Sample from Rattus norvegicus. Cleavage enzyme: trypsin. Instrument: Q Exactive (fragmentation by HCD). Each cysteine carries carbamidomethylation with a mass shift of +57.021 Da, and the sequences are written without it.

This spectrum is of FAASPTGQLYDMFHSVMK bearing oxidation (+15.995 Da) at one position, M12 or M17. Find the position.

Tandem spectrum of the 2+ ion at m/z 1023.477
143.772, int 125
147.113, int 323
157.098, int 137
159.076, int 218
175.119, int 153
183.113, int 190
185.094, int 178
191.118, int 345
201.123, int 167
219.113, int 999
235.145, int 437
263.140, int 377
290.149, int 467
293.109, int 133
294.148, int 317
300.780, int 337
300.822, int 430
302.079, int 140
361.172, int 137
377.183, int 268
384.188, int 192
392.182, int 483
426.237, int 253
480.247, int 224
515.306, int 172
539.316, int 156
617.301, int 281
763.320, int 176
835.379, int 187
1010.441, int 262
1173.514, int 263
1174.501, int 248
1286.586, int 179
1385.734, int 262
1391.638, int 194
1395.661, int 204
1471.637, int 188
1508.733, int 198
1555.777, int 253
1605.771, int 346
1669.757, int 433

Checked against y2 at 294.148, y4 at 480.247 and y5 at 617.301: M17 fits, no fit for M12. So it is M17: FAASPTGQLYDMFHSVM(ox)K.

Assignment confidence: 99%
Annotated peaks: 147.113 [y1], 159.076 [internal AS], 191.118 [a2], 219.113 [b2], 290.149 [b3], 294.148 [y2], 377.183 [b4], 384.188 [internal PTGQ], 392.182 [internal LYD], 480.247 [y4], 617.301 [y5], 835.379 [y14^2+], 1010.441 [y8], 1173.514 [y9], 1286.586 [y10], 1605.771 [y14-CH4SO], 1669.757 [y14]